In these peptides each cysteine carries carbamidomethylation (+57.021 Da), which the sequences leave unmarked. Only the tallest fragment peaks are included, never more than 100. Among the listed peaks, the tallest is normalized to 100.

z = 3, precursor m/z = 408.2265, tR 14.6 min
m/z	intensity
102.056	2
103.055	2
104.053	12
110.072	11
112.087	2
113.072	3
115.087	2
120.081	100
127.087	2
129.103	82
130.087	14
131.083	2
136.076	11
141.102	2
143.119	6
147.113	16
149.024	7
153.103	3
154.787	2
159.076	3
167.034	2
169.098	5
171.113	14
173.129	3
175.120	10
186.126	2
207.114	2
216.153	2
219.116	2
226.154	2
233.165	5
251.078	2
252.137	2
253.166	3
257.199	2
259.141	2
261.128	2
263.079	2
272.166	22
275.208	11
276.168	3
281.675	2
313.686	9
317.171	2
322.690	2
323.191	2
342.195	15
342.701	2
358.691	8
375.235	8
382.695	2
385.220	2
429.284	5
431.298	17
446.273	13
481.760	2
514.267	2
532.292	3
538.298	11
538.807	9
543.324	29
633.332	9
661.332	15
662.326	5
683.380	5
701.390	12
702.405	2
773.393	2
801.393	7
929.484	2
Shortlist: {"FLRDEMGVKK": 0.99}
Formula: C54H91N15O15S
Calculated mass: 1221.6540 Da
Error: +3.0 ppm
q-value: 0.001
Explained peaks:
immonium E	102.056
immonium M	104.053
immonium R-NH3	112.087
immonium F	120.081
y1-H2O+	129.103
y1-NH3+	130.087
y1+	147.113
y4++	216.153
a2+	233.165
y2-H2O+	257.199
y2+	275.208
y5++	281.675
internal LRD	385.220
y4+	431.298
y8++	481.760
internal LRDE	514.267
b4+	532.292
y9++	538.298
a5+	633.332
b5+	661.332

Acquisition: Protein digestion was performed with trypsin. The peptide ions were fragmented by HCD; the mass spectrometer was Q Exactive.